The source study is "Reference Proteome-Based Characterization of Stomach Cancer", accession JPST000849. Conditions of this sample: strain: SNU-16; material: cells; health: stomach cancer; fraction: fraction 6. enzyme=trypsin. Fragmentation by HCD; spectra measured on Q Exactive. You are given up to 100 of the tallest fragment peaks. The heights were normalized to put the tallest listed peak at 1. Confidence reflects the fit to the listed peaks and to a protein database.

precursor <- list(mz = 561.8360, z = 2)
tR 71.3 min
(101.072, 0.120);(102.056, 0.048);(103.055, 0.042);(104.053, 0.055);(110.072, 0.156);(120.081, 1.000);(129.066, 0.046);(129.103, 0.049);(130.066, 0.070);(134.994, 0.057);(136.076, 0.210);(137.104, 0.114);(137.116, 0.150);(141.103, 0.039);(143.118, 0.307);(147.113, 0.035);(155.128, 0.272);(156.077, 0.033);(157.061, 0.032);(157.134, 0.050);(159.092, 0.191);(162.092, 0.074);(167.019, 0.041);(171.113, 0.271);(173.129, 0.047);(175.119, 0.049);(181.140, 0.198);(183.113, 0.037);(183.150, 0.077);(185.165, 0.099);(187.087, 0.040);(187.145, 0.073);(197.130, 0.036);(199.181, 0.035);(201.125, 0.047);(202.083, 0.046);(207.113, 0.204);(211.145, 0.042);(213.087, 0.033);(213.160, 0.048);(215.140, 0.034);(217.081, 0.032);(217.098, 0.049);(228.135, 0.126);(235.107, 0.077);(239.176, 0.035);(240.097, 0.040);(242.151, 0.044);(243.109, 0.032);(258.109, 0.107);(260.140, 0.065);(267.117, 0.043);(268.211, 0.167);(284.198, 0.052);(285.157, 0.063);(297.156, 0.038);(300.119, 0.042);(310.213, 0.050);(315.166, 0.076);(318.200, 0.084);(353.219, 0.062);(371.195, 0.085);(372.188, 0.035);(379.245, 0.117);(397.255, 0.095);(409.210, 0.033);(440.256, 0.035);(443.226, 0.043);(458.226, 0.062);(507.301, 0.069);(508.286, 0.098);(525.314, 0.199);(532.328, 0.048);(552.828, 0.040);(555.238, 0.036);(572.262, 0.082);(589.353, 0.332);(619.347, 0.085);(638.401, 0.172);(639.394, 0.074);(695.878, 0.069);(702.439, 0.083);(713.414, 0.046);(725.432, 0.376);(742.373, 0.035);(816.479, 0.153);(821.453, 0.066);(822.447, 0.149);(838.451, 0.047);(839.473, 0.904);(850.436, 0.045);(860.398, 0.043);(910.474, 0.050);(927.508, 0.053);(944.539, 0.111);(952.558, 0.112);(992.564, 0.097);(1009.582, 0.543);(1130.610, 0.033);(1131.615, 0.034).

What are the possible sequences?
LGINSLQELK[Label:13C(6)15N(2)]
Estimated probability: 99%
Alternatives: none close

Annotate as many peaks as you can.
y7 839.473; y9 1009.582; y6 725.432; a2 143.118; y1 155.128; b2 171.113; y4 525.314; y5 638.401; y2 268.211; y1-H2O 137.116; y7-NH3 822.447; immonium Q 101.072; y3-H2O 379.245; y8 952.558; y4-NH3 508.286; y9-NH3 992.564; y3 397.255; LQE internal 371.195; INS internal 315.166; y4-H2O 507.301; GIN internal 285.157; SLQE internal 458.226; b3 284.198; immonium E 102.056; NSLQ internal 443.226; parent-H2O 2+ 552.828; INS-H2O internal 297.156; GINS internal 372.188